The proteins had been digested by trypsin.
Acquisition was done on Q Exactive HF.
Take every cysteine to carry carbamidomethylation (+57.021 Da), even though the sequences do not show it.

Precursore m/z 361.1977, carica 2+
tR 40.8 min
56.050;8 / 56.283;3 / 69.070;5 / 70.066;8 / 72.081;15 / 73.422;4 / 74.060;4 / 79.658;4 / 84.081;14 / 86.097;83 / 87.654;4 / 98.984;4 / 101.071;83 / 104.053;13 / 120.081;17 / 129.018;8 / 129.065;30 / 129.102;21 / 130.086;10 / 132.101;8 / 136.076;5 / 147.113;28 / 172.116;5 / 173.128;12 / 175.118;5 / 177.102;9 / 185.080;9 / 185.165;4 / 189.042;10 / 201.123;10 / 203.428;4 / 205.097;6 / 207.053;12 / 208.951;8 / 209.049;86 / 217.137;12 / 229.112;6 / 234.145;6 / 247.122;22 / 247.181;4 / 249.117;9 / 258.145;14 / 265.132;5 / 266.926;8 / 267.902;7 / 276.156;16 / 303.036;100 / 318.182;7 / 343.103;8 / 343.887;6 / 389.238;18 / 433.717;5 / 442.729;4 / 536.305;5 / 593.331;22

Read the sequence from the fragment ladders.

For precursor m/z 361.1977 and charge 2+: neutral mass 720.381 Da.

y series from the C-terminal end, starting value H2O + H+ (19.018):
y1 147.113: +128.095 = K
y2 276.156: +129.043 = E
y3 389.238: +113.082 = L/I
y4 536.305: +147.067 = F
y5 593.331: +57.026 = G
Subtracting the last y ion from MH+: 128.06 = maybe Q, or A + G; order not shown

These singly charged ions give only part of the sequence: <gap 128.06>GFLEK. L is written for L/I.

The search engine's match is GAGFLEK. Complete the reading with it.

128.06: GA, 128.059 by calculation
Its calculated mass is 720.381 Da, and the precursor gives 720.381.

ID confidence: confident
What each peak is: y1 (147.113); y2 (276.156); y3 (389.238); y4 (536.305); y5 (593.331); b2 (129.065); y1-H2O (129.102); y1-NH3 (130.086); y2-H2O (258.145); a2 (101.071); int(GFL) (318.182); immonium K-NH3 (84.081); immonium L/I (86.097); immonium F (120.081)